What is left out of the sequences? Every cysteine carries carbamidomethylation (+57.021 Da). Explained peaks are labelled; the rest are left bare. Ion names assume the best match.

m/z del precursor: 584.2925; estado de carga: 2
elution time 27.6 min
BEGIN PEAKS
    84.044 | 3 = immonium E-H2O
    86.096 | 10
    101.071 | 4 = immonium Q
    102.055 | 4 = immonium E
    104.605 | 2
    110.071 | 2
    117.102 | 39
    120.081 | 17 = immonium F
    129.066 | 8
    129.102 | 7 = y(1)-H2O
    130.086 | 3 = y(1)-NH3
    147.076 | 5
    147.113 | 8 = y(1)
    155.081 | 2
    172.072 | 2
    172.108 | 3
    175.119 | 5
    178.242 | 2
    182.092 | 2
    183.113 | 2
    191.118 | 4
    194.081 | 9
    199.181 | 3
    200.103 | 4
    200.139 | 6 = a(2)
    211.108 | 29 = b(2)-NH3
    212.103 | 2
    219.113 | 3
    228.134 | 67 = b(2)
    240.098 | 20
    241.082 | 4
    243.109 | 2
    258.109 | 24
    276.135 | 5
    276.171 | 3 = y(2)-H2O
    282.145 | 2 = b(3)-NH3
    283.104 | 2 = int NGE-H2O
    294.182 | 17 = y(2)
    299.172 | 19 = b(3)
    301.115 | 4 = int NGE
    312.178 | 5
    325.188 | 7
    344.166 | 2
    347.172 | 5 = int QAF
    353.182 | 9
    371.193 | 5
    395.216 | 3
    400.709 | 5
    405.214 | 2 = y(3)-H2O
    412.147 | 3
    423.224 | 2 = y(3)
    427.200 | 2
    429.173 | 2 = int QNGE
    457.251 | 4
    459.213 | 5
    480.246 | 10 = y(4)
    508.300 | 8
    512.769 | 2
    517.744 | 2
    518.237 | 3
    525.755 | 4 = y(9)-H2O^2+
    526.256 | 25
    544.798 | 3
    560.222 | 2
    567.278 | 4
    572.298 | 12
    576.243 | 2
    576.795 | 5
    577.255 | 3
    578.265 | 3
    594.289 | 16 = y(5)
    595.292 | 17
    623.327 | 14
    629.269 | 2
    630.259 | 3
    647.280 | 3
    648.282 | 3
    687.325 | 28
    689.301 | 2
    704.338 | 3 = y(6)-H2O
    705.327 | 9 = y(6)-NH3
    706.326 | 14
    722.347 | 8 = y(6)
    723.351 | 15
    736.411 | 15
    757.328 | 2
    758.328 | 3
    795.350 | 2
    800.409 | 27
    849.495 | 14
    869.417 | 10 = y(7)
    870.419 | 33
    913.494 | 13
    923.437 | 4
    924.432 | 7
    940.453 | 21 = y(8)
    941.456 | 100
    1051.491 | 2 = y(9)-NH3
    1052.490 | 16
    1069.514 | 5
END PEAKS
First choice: VQAFQNGEFK, 99%
Formula: C53H78N14O16
Theoretical neutral mass: 1166.5720 Da
Error: -1.3 ppm
Backbone bonds with an ion: 8 of 9
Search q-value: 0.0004
Precursor neutral mass: 1166.570 Da
Residues whose order the peaks leave open: V1-Q2

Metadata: This sample is of Prevotella intermedia ATCC 25611 = DSM 20706 origin. Recorded for this sample: strain: ATCC 25611. Digestion enzyme: trypsin. Spectra from Orbitrap Fusion Lumos, fragmentation method HCD.